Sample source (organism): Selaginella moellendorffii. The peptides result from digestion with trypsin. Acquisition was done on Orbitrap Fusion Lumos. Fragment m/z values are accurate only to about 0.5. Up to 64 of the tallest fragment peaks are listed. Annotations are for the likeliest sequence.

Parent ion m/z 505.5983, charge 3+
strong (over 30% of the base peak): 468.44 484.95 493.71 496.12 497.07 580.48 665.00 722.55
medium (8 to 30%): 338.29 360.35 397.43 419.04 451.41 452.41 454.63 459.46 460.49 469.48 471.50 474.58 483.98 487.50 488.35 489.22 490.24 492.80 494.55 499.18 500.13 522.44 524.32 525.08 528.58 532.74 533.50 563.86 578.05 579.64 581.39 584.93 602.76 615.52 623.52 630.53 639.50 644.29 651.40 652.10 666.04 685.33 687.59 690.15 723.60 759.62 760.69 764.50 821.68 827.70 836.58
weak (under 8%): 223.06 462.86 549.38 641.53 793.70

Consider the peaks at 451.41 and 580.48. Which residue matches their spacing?
A gap of 129.07 fits glutamate (E), residue mass 129.04.

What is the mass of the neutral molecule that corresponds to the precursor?
The expression (m/z − 1.00728) × 3 evaluates to 1513.773 Da.

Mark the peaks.
- y2 +YR, 338.29
- y3 +I, 451.41
- y4 +E, 580.48
- y6 +NV, 793.70
- y6++, 397.43
- b6, 623.52
- b7 +V, 722.55
- b8 +N, 836.58
- b8++, 419.04
- b9++ +V, 468.44
- y4 isotope, 581.39
- b7 isotope, 723.60

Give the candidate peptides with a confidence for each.
M[Oxidation]HPIGAVNVEIYR (0.95)

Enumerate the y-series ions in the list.
y2, y3, y4 and y6.

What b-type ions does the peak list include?
b6, b7, b8 and b9.

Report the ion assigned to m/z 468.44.
m/z 468.44 is assigned as b9++, that is, the first 9 residues (MHPIGAVNV), charge 2+.